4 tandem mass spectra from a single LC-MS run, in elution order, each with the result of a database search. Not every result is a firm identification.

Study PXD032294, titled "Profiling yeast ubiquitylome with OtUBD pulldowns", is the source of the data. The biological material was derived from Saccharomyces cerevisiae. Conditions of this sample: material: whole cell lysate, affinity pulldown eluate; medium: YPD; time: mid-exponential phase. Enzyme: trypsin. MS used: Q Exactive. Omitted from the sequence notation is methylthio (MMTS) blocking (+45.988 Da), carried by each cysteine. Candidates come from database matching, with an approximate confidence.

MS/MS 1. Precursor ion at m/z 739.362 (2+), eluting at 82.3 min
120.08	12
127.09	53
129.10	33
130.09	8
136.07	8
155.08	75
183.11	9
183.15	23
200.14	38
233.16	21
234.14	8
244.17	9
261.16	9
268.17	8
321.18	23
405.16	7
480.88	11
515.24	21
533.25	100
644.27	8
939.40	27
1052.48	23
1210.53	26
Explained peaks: y2 = 234.14, y3 = 321.18, y5 = 533.25, y8 = 939.40, y9 = 1052.48, b2 = 155.08, b3 = 268.17, y1-H2O = 129.10, y1-NH3 = 130.09, y5-H2O = 515.24, a2 = 127.09, immonium Y = 136.07
Best candidate: GPIGTLNYEPN[+0.9840]SSK, probability 0.98
Chemical formula: C64H100N16O24
Explained intensity: 69%
Protein match: Plasma membrane-associated coenzyme Q6 reductase PGA3 (PGA3, Q12746)

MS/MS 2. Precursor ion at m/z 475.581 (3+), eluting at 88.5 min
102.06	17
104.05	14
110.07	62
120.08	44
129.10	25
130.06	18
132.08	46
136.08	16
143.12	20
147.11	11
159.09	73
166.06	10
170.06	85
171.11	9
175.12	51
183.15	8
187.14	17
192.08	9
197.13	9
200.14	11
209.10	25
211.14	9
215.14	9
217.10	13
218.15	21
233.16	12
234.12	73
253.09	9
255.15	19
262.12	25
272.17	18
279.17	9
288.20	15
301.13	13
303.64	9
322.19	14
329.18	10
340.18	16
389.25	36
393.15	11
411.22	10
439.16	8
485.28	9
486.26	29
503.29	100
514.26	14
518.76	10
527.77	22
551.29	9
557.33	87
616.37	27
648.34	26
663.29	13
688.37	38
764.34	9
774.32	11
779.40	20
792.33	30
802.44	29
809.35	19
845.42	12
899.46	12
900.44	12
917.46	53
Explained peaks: y1 = 175.12, y2 = 288.20, y3 = 389.25, y4 = 503.29, y5 = 616.37, y7 = 802.44, y8 = 917.46, y9++ = 527.77, b7 = 809.35, y4-H2O = 485.28, y4-NH3 = 486.26, y8-H2O = 899.46, y8-NH3 = 900.44, y9-H2O++ = 518.76, b5-NH3++ = 303.64, b6-NH3 = 663.29, b7-NH3 = 792.33, a2 = 272.17, TL-CO internal = 187.14, TL-H2O internal = 197.13, AH internal = 209.10, TL internal = 215.14, HN[+0.9840] internal = 253.09, LAH internal = 322.19, INT internal = 329.18, HN[+0.9840]GE internal = 439.16, immonium E = 102.06, immonium H = 110.07, immonium W = 159.09
Best candidate: WLAHN[+0.9840]GEINTLR, probability 0.99
Chemical formula: C63H97N19O19
Explained intensity: 49%
Protein match: Glutamate synthase [NADH] (GLT1, Q12680)

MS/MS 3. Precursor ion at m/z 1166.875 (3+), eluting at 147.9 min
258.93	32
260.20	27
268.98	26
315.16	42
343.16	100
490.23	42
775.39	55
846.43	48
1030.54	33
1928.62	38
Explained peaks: y2 = 260.20, y7 = 775.39, y8 = 846.43, y10 = 1030.54, b3 = 343.16, b4 = 490.23, a3 = 315.16
Best candidate: DNIFYSYVSDVSGNYEGKGGDEAAIAASNQDLK with an M+1 precursor, probability 0.60 / something unlisted, probability 0.40

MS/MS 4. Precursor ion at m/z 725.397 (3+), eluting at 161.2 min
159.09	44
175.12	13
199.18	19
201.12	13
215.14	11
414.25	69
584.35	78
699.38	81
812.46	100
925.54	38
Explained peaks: y1 = 175.12, y4 = 414.25, y6 = 584.35, y7 = 699.38, y8 = 812.46, y9 = 925.54, a2 = 199.18, immonium W = 159.09
Best candidate: LIKN[+0.9840]GFFQNWLIDGLPAAR, probability 0.75 / LIKNGFFQN[+0.9840]WLIDGLPAAR, probability 0.10 / something unlisted, probability 0.15
Protein match: Transmembrane 9 superfamily member 1 (EMP70, P32802)